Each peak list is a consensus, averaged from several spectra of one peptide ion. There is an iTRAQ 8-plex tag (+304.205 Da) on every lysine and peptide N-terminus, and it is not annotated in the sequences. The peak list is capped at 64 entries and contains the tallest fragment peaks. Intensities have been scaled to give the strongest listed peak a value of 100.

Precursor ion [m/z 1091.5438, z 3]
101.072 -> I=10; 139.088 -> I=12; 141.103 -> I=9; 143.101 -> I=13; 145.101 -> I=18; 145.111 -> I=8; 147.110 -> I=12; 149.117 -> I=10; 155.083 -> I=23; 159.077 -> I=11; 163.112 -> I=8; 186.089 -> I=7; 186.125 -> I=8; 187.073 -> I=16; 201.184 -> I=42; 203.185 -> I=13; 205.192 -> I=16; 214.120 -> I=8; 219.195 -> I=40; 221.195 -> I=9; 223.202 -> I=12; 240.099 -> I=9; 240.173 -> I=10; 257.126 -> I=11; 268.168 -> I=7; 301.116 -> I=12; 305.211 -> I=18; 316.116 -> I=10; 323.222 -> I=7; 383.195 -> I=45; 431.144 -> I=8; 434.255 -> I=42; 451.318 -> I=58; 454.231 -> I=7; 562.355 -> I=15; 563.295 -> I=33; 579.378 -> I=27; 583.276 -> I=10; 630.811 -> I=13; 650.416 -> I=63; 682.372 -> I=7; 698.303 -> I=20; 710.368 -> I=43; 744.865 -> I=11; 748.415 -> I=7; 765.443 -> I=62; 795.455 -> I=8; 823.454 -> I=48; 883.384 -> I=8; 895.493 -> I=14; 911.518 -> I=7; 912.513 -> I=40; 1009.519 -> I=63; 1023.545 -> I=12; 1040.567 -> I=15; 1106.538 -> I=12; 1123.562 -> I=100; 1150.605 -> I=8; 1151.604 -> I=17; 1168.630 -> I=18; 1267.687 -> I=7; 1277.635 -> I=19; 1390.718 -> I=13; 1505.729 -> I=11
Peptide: EEFLADNPGIDAEDANVQQFN(+0.98)AQK
Estimated probability: 99%
Alternative assignments: n/a
Modifications: deamidation on N21; Calculated monoisotopic mass: 3271.6094 Da; Explained intensity: 75%; Species: Escherichia coli; Residues the ladder does not order: A5-D6, P8-G9, D11-N16
Interpreted peaks: Imm-Q 101.072, internal-PG 155.083, internal-AD-CO 159.077, internal-AN 186.089, internal-NV-CO 186.125, internal-AD 187.073, internal-NV 214.120, internal-QQ 257.126, internal-PGI 268.168, internal-ADN 301.116, whole tag 305.211, internal-DAE 316.116, internal-PGID 383.195, internal-DAED 431.144, b1 434.255, y1 451.318, internal-PGIDA 454.231, y2-NH3 562.355, b2 563.295, y2 579.378, internal-PGIDAE 583.276, y3 650.416, a3 682.372, b3 710.368, y4-NH3 748.415, y4 765.443, a4 795.455, b4 823.454, y5-NH3 895.493, y5 912.513, b6 1009.519, y6-NH3 1023.545, y6 1040.567, b7-NH3 1106.538, b7 1123.562, y7-NH3 1151.604, y7 1168.630, y8 1267.687, b9 1277.635, b10 1390.718

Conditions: The sample originates from Escherichia coli. Fragmentation method: HCD.